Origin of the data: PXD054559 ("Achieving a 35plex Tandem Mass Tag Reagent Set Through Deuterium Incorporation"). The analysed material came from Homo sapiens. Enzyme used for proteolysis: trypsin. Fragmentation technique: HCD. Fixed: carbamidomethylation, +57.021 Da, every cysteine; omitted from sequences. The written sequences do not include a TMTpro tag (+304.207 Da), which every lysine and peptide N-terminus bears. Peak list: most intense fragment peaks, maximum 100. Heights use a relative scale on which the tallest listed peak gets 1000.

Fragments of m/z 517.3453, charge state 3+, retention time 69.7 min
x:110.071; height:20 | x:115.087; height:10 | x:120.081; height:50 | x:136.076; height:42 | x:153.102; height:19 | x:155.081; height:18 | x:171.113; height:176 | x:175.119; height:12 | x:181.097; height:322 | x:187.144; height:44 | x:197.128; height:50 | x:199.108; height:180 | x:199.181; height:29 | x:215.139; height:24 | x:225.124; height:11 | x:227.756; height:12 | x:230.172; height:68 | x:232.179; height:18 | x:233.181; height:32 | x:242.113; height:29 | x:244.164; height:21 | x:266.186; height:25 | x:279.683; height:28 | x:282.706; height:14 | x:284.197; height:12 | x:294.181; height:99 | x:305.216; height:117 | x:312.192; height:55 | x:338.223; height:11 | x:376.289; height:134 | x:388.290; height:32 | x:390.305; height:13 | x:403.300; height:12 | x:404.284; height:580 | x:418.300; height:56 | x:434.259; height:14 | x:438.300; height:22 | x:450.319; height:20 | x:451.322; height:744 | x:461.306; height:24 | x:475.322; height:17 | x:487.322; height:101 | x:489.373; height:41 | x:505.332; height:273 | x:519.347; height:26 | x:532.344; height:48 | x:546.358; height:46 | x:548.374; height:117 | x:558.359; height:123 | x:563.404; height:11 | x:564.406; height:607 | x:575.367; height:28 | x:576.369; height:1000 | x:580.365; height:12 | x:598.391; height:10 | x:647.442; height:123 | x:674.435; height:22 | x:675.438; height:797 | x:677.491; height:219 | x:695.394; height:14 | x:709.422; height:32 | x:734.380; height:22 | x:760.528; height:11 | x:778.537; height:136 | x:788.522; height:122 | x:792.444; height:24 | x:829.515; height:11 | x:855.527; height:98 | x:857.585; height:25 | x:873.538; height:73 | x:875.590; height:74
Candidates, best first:
  VTAVPTLLK 0.99
Modified residues: only the fixed ones
Elemental formula: C60[13C]14H130N12[15N]4O18
Precursor mass error: +2.6 ppm
Explained intensity: 85%
Protein: Thioredoxin domain-containing protein 17 (TXNDC17, Q9BRA2)
Residues: 90-98
Protein's organism: Homo sapiens
Ion assignments: 451.322 = y1; 564.406 = y2; 282.706 = y2^2; 677.491 = y3; 778.537 = y4; 875.590 = y5; 438.300 = y5^2; 404.284 = b1; 505.332 = b2; 576.369 = b3; 675.438 = b4; 873.538 = b6; 760.528 = y4-H2O; 857.585 = y5-H2O; 487.322 = b2-H2O; 558.359 = b3-H2O; 855.527 = b6-H2O; 376.289 = a1; 548.374 = a3; 647.442 = a4; 171.113 = int(AV); 181.097 = int(PT-H2O); 187.144 = int(TL-CO); 197.128 = int(VP); 199.108 = int(PT); 215.139 = int(TL); 294.181 = int(PTL-H2O); 312.192 = int(PTL); 305.216 = whole tag